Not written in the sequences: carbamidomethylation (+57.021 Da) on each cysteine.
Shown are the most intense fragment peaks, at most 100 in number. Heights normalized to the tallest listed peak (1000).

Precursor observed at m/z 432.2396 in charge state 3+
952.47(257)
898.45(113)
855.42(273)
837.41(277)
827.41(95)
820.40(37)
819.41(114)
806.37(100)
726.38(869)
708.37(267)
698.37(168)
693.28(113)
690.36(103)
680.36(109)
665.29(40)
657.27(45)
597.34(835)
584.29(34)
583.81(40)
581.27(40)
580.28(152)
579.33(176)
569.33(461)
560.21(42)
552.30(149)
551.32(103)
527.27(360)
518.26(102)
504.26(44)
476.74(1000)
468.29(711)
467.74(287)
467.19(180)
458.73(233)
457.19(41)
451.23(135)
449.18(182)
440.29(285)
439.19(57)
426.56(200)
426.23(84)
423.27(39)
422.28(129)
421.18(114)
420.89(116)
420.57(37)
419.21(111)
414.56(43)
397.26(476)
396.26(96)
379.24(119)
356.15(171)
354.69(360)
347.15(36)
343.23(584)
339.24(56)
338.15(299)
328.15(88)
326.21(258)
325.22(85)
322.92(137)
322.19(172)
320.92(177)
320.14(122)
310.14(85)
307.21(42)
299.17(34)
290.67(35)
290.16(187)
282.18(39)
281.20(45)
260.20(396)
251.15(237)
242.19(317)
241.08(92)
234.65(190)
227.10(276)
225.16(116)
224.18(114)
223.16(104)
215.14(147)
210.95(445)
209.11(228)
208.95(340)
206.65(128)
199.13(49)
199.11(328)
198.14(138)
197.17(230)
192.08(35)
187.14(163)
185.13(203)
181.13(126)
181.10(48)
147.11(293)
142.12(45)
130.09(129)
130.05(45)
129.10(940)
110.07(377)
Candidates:
1) KLTPEEEAHLK, 0.99
Mods: none | Formula: C57H95N15O19 | Mass error: +3.2 ppm | Explained intensity: 79% | Species: Homo sapiens | Observed mass: 1293.697 Da | Stretches of unproven order: none
Explained peaks:
- imm H, 110.07
- y1-H2O, 129.10
- y1-NH3, 130.09
- y1, 147.11
- int TP-H2O, 181.10
- int LT-CO, 187.14
- int TP, 199.11
- y3++, 199.13
- int AH, 209.11
- int LT, 215.14
- int HL-CO, 223.16
- b2-H2O, 224.18
- b2-NH3, 225.16
- int PE, 227.10
- y4++, 234.65
- b2, 242.19
- int HL, 251.15
- y2, 260.20
- y5-H2O++, 290.16
- y5++, 299.17
- int TPE-H2O, 310.14
- int EAH-H2O, 320.14
- int AHL, 322.19
- b3-H2O, 325.22
- b3-NH3, 326.21
- int TPE, 328.15
- int EAH, 338.15
- b3, 343.23
- y6-H2O++, 354.69
- int PEE, 356.15
- y3, 397.26
- y7-H2O++, 419.21
- b4-H2O, 422.28
- precursor-H2O+++, 426.23
- precursor-NH3+++, 426.56
- b4, 440.29
- int EAHL, 451.23
- int TPEE, 457.19
- int EEAH, 467.19
- y8-H2O++, 467.74
- y4, 468.29
- y8++, 476.74
- b9++, 518.26
- y9++, 527.27
- b5-H2O, 551.32
- b5-NH3, 552.30
- b5, 569.33
- y5-H2O, 579.33
- y10++, 583.81
- y5, 597.34
- b6-H2O, 680.36
- int PEEEAH, 693.28
- b6, 698.37
- y6-H2O, 708.37
- y6, 726.38
- b7, 827.41
- y7-H2O, 837.41
- y7, 855.42
- b8, 898.45
- y8, 952.47

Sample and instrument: In terms of species, the sample is from Homo sapiens. The fragmentation method was HCD.